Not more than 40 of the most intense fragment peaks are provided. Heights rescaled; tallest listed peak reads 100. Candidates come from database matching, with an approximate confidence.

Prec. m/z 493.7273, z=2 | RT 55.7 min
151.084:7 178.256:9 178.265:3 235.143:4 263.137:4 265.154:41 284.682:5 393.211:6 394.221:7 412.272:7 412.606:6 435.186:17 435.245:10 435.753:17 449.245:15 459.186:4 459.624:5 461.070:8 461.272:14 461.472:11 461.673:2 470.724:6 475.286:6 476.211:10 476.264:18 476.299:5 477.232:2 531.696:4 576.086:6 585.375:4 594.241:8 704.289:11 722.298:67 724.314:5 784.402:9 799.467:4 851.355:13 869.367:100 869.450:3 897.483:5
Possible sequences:
#1 YVDDTQFV | 98%
Modifications: none
Error: +0.8 ppm
Neutral mass: 985.440 Da
Peaks accounted for: 265.154 [y2]; 393.211 [y3]; 724.314 [y6]; 263.137 [b2]; 594.241 [b5]; 722.298 [b6]; 869.367 [b7]; 477.232 [y4-NH3]; 704.289 [b6-H2O]; 851.355 [b7-H2O]; 235.143 [a2]

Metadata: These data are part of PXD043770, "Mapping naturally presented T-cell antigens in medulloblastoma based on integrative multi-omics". Sample origin: Homo sapiens. Immunopeptidomics atlas of medulloblastoma: HLA class I and class II peptides were immunoprecipitated from tumors of patients and sequenced by LC-MS/MS to find tumor-associated antigens, compared against a benign immunopeptidome database and integrated with transcriptomic and epigenetic data. Each tumor gives HLA class I and, for some, class II eluates, often with repeated injections. Conditions of this sample: material: brain tumor tissue; clinical group: medulloblastoma; extract: HLA class I immunoprecipitation (W6/32). Enzyme: none (no digestion step). The mass spectrometer used was Orbitrap Fusion Lumos, with CID as the fragmentation method.